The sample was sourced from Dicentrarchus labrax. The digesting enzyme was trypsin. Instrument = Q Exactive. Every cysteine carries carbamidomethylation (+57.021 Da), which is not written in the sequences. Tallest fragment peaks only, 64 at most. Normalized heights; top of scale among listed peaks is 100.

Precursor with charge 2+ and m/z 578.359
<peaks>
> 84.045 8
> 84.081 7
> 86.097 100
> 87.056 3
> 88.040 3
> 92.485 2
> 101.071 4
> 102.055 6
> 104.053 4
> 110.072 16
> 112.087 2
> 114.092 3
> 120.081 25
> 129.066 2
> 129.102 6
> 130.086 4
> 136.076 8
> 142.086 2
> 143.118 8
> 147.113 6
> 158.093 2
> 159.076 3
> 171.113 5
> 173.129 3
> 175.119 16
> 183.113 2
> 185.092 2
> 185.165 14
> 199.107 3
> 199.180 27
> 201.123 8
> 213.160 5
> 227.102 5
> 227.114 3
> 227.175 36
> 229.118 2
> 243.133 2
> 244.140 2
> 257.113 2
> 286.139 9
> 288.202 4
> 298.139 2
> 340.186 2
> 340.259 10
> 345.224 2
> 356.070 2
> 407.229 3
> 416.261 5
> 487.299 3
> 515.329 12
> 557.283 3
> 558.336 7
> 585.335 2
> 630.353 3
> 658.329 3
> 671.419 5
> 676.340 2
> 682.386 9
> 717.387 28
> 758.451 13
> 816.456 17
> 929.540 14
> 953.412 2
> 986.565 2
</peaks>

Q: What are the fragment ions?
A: y1+ +R 175.119 | y3+ +LG 345.224 | y4+ +A 416.261 | y5+ +V 515.329 | y6+ +D 630.353 | y7+ +S 717.387 | y8+ +V 816.456 | y9+ +L 929.540 | b2+ +LL 227.175 | b3+ +L 340.259 | y1-NH3+ 158.093 | a2+ 199.180 | internal-VA-CO 143.118 | internal-VA 171.113 | internal-LV-CO 185.165 | internal-LV 213.160 | internal-DVA 286.139 | imm. L/I 86.097 | imm. D 88.040 | imm. R-NH3 112.087

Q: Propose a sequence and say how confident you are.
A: LLLVSDVALGR (prob. 0.98)

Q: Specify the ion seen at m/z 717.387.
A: The peak at m/z 717.387 is the ion y7+, which here means the last 7 residues (SDVALGR), charge 1+.

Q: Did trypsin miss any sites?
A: None were missed.

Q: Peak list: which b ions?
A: b2 and b3.

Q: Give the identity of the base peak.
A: The peak at m/z 86.097 belongs to imm. L/I, i.e. the immonium ion of leucine or isoleucine.